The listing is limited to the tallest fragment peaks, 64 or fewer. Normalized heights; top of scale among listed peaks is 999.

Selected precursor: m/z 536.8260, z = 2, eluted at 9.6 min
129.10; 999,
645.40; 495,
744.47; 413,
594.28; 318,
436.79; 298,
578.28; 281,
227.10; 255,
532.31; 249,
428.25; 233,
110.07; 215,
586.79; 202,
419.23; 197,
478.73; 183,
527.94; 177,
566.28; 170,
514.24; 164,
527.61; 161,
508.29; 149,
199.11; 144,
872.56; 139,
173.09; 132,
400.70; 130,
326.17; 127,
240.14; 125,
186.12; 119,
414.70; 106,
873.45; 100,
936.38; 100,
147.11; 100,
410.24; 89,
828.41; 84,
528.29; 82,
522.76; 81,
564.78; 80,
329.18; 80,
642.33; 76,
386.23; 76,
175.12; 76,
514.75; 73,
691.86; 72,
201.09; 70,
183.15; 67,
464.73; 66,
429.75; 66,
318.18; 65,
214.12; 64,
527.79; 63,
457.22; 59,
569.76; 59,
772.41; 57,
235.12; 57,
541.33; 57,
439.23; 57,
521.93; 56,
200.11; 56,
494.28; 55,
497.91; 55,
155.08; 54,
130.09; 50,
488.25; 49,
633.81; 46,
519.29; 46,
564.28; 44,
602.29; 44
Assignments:
129.10	y1-H2O
130.09	y1-NH3
147.11	y1
173.09	a2
201.09	b2
318.18	y3
329.18	b3
410.24	b4-H2O
419.23	y4
428.25	b4
436.79	y8²⁺
532.31	y5
541.33	b5
645.40	y6
744.47	y7
872.56	y8
Rank 1: AEKVILTGNK
Conf.: 0.99
PTMs: none; Molecular formula: C47H85N13O15; Theoretical neutral mass: 1071.6288 Da; Precursor error: +8.0 ppm; Matched intensity: 42%; Observed mass: 1071.637 Da; Stretches of unproven order: A1-E2, G8-N9

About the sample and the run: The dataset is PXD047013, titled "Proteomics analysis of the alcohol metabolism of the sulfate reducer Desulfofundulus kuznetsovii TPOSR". The analysed material came from Desulfofundulus sp. TPOSR. Recorded for this sample: strain: TPOSR (DSM 110707); genome: GCF_011393055.1; material: cells; time: mid-exponential phase. Protease used: trypsin. Fragmentation by HCD; spectra measured on Orbitrap Exploris 480.